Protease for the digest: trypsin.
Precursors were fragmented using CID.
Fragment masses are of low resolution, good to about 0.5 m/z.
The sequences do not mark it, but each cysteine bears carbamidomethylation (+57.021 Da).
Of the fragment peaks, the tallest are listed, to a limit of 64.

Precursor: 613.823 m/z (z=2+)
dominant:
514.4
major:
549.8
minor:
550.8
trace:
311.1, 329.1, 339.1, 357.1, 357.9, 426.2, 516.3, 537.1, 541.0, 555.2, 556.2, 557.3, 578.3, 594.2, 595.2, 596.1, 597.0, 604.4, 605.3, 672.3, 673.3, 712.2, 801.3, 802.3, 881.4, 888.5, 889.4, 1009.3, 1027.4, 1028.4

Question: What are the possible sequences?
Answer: GAPLSEGPTAQAK
Assignment confidence: confident
Alternative assignments: none close

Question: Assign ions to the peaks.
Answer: 339.1 = b4, 537.1 = b6-H2O, 549.8 = y11++, 555.2 = b6, 594.2 = b7-H2O, 595.2 = b7-NH3, 672.3 = y7, 673.3 = y7 M+1, 801.3 = y8, 802.3 = y8 M+1, 888.5 = y9, 889.4 = y9 M+1

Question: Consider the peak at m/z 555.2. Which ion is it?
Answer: The peak at m/z 555.2 is b6: the first 6 residues (GAPLSE), charge 1+.

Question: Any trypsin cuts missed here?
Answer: None present.

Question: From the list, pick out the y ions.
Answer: y7, y8, y9 and y11.